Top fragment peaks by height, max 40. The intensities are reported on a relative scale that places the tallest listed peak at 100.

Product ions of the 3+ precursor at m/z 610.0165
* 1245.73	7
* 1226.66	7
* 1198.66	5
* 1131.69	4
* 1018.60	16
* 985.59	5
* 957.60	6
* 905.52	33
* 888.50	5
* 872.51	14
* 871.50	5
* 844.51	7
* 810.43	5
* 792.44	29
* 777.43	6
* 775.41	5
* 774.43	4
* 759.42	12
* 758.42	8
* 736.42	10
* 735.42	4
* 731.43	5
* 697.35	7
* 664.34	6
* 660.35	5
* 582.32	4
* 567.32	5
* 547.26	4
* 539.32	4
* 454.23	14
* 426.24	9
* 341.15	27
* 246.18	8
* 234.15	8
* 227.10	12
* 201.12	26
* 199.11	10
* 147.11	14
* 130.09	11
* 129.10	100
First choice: DIKPENLLLGFRGEVK
P(correct): 99%
Modifications: none | Calculated monoisotopic mass: 1827.0254 Da | Error: +1.2 ppm | Explained intensity: 70% | Neutral mass: 1827.028 Da
Assignments: 129.10 [y1-18]; 905.52 [y8]; 792.44 [y7]; 341.15 [int(PEN)]; 201.12 [a2]; 1018.60 [y9]; 454.23 [int(PENL)]; 147.11 [y1]; 130.09 [y1-17]; 736.42 [y13^2]; 246.18 [y2]; 697.35 [b6]; 1245.73 [y11]; 567.32 [int(PENLL)]; 888.50 [y8-17]; 810.43 [b7]; 775.41 [y7-17]; 1131.69 [y10]; 774.43 [y7-18]; 735.42 [y6]

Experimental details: Recorded for this sample: run type: standard. Precursors were fragmented using HCD. These are synthetic peptides, not a digest.